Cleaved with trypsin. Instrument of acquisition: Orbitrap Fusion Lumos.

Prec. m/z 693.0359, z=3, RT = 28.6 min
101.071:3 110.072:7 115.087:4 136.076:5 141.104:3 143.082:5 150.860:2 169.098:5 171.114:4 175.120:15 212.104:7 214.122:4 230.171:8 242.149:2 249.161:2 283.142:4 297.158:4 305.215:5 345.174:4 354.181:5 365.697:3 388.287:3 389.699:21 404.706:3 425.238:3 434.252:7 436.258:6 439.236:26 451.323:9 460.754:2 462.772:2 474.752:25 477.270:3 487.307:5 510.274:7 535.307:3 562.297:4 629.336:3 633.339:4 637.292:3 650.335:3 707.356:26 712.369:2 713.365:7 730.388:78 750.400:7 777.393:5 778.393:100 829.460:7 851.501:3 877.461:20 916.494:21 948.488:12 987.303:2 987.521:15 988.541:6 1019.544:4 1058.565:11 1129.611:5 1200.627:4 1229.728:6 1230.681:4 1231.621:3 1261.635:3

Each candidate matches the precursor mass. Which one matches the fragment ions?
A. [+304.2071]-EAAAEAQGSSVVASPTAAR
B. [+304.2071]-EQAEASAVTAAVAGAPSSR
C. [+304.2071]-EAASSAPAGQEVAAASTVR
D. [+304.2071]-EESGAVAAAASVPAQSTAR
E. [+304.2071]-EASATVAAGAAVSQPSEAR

Which one? D, [+304.2071]-EESGAVAAAASVPAQSTAR.

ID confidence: very high, 99%
Matched peaks: 101.071 [imm(Q)]; 115.087 [internal-AA-CO]; 141.104 [internal-PA-CO]; 143.082 [internal-AA]; 169.098 [internal-PA]; 171.114 [internal-AV]; 175.120 [y1]; 214.122 [internal-AAA]; 242.149 [internal-AVA]; 297.158 [internal-PAQ]; 305.215 [cleaved tag]; 365.697 [y7++]; 434.252 [b1]; 535.307 [a2]; 562.297 [y5]; 633.339 [y6]; 650.335 [b3]; 707.356 [b4]; 712.369 [y7-H2O]; 713.365 [y7-NH3]; 730.388 [y7]; 750.400 [a5]; 778.393 [b5]; 829.460 [y8]; 877.461 [b6]; 916.494 [y9]; 948.488 [b7]; 987.521 [y10]; 1019.544 [b8]; 1058.565 [y11]; 1129.611 [y12]; 1200.627 [y13]